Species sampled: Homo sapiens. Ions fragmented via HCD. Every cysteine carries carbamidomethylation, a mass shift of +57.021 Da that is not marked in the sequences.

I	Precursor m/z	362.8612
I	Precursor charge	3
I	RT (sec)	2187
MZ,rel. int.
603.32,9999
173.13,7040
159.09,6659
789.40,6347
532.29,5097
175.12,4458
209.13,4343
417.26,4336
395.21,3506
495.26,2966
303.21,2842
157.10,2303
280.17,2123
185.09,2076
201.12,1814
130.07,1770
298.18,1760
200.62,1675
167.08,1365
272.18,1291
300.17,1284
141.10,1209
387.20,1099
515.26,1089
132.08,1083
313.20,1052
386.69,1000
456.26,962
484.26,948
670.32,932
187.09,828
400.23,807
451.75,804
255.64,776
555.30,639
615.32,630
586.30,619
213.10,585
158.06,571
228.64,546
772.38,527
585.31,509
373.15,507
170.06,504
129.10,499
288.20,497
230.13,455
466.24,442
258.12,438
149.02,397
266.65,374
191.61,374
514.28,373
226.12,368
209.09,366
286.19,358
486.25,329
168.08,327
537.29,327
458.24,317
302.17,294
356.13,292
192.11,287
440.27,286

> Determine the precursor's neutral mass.
Subtract 1.00728 from the m/z and multiply the result by 3: 1085.562 Da.

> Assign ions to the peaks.
157.10 = a2, 159.09 = imm W, 167.08 = b2-H2O, 173.13 = int(SL-CO), 175.12 = y1, 185.09 = b2, 200.62 = y3-NH3++, 201.12 = int(SL), 209.13 = y3++, 230.13 = int(WA-CO), 258.12 = int(WA), 266.65 = y4++, 272.18 = int(LW-CO), 280.17 = b3-H2O, 286.19 = y2-NH3, 298.18 = b3, 300.17 = int(LW), 302.17 = y5++, 303.21 = y2, 373.15 = int(WAD), 386.69 = y6-NH3++, 395.21 = y6++, 400.23 = y3-NH3, 417.26 = y3, 451.75 = y7++, 456.26 = a4, 458.24 = int(SLWA), 484.26 = b4, 495.26 = y8++, 514.28 = y4-H2O, 515.26 = y4-NH3, 532.29 = y4, 537.29 = b5-H2O, 555.30 = b5, 585.31 = y5-H2O, 586.30 = y5-NH3, 603.32 = y5, 670.32 = b6, 772.38 = y6-NH3, 789.40 = y6

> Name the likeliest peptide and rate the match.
{"PSLWADNKR": "firm"}

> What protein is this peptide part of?
Carboxypeptidase D (CPD, O75976), residues 1194 to 1202.

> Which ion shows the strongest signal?
The m/z 603.32 peak is y5, meaning the last 5 residues (ADNKR), charge 1+.